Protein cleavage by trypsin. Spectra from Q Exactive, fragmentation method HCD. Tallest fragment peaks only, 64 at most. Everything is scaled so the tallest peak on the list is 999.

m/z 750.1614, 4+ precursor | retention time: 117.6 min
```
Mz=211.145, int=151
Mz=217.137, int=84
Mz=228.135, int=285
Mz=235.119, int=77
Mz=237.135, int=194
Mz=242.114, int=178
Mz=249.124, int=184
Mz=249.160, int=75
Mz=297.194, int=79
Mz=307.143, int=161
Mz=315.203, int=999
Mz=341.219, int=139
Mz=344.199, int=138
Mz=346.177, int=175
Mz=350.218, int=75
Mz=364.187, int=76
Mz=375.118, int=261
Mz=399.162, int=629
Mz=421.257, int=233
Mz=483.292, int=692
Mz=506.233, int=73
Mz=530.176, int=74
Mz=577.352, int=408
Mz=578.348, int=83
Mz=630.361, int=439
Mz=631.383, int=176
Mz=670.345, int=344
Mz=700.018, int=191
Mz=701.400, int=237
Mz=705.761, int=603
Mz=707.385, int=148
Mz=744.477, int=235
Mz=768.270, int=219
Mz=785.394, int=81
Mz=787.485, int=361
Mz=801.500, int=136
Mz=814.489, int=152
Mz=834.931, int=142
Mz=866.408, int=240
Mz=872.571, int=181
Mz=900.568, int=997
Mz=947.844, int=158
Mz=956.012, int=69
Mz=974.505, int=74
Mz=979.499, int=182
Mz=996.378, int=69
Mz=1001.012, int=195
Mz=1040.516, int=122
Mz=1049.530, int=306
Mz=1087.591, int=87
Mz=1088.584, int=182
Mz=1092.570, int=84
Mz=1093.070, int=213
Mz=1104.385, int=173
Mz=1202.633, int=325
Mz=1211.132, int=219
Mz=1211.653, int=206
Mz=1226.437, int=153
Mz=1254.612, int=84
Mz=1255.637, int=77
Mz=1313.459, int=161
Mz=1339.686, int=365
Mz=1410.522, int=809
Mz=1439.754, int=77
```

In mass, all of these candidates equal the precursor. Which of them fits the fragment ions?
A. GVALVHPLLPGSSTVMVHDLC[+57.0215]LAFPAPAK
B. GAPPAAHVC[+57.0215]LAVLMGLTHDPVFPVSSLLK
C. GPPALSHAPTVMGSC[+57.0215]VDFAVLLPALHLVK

GVALVHPLLPGSSTVMVHDLC[+57.0215]LAFPAPAK, listed as A. Matched b and y ions by option: 24 for A, 2 for B and 0 for C.

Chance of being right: 99%
Labelled peaks: internal PL (211.145) | b3 (228.135) | internal HP (235.119) | internal VH (237.135) | internal PGS (242.114) | y3-H2O (297.194) | y3 (315.203) | b4 (341.219) | internal LVH (350.218) | internal ALVH (421.257) | y5 (483.292) | b6 (577.352) | y6 (630.361) | y12 2+ (670.345) | y20 3+ (700.018) | y7 (701.400) | y14 2+ (785.394) | b8 (787.485) | y8 (814.489) | y15 2+ (834.931) | a9 (872.571) | b9 (900.568) | y27 3+ (947.844) | b19 2+ (956.012) | y9 (974.505) | y19 2+ (1001.012) | y20-H2O 2+ (1040.516) | y20 2+ (1049.530) | y10 (1087.591) | b21 2+ (1092.570) | b21 2+ 13C (1093.070) | y11 (1202.633) | y23 2+ (1211.132) | y12 (1339.686)